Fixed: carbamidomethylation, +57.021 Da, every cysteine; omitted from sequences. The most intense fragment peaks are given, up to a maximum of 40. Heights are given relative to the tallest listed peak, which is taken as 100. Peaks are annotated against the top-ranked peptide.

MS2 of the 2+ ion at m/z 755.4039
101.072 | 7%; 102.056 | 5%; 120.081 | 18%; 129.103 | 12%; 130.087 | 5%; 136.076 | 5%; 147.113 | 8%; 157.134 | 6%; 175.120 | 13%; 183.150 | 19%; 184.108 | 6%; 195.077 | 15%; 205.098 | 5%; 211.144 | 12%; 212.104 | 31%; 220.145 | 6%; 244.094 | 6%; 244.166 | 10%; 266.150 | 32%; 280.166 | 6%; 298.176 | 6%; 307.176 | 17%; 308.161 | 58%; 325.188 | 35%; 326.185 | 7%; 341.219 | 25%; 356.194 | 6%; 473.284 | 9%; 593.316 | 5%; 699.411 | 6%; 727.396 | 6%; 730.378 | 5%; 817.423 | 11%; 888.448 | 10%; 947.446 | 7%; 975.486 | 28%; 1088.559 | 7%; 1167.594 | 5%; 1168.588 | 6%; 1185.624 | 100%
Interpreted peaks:
175.120: y1
473.284: y4
730.378: y6
817.423: y7
888.448: y8
975.486: y9
1088.559: y10
1185.624: y11
593.316: y11++
212.104: b2
325.188: b3
1167.594: y11-H2O
1168.588: y11-NH3
195.077: b2-NH3
307.176: b3-H2O
308.161: b3-NH3
184.108: a2
183.150: int(PL-CO)
211.144: int(PL)
280.166: int(PLS-H2O)
298.176: int(PLS)
101.072: Q immonium
102.056: E immonium
Rank 1: NPLPLSASQEAQVR
P(correct): 0.99
Close rivals: none
Chemical formula: C64H108N20O22; Monoisotopic mass: 1508.7947 Da; Precursor error: -1.0 ppm; Cleavages seen: 9 of 13; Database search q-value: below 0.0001; Organism: Neurospora crassa

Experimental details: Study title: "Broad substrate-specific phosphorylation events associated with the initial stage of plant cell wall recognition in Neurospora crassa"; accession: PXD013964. Source species: Neurospora crassa. The sample: strain: FGSC 2489; genotype: wild type; medium: Vogel's salts, pre-grown on 2% sucrose; treatment: cellobiose; dose: 0.5%; time: 2 minute. Peptides were produced with trypsin as the protease. Instrument for these spectra: Q Exactive.